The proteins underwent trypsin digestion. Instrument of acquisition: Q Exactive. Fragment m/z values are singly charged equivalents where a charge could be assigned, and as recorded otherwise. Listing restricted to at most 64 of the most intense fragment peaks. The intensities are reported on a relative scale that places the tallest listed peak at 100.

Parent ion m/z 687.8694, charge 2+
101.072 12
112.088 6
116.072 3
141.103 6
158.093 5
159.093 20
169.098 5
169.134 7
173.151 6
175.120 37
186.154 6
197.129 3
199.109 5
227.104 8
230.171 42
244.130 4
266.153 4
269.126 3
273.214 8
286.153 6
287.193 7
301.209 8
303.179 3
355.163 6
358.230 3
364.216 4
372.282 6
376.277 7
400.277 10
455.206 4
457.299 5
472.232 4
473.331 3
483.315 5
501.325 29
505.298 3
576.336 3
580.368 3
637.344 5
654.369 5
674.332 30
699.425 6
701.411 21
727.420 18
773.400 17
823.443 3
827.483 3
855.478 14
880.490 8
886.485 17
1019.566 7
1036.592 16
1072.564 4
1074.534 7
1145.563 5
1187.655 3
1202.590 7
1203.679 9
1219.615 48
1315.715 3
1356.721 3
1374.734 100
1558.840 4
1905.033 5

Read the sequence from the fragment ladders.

For the precursor at m/z 687.8694 in charge state 2+, the neutral mass is 1373.724 Da.

y series, reading in from the C-terminus, initial value water plus a proton (19.018):
y1 175.120: +156.102 = R
y2 303.179: +128.059 = Q
y? 701.411: +398.232 = an unresolved gap
y? 1074.534: +373.123 = an unresolved gap
From the end of the y ladder to the whole peptide (MH+): 300.20 = A with the terminal +229.16

The b ions, taken from the N-terminus, build up from a proton (1.007):
b1 301.209: +300.202 = A with the terminal +229.16
b2 358.230: +57.021 = G
b? 674.332: +316.102 = an unresolved gap
b? 773.400: +99.068 = V
b? 886.485: +113.085 = L/I
b? 1072.564: +186.079 = W
From the final b ion to the full peptide (MH+, water subtracted): 284.16 = a gap (could be Q + R, in either order)

Putting the steps together: (tmt)-AG<gap 316.102>VLWQR. This is not a full sequence. I and L are not distinguished.

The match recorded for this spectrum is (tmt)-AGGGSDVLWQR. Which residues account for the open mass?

The gap of 316.102 is GGSD, calculated 316.102.
Its calculated mass is 1373.725 Da, and the precursor gives 1373.724.

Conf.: confident
Marked peaks: 1374.734: precursor; 230.171: tag ion; 175.120: y1; 674.332: b6; 701.411: y5; 159.093: imm(W); 773.400: b7; 886.485: b8; 101.072: imm(Q); 301.209: b1; 273.214: a1; 1074.534: y10; 286.153: y2-NH3; 112.088: imm(R-NH3); 158.093: y1-NH3; 472.232: y3-NH3; 1072.564: b9; 358.230: b2; 303.179: y2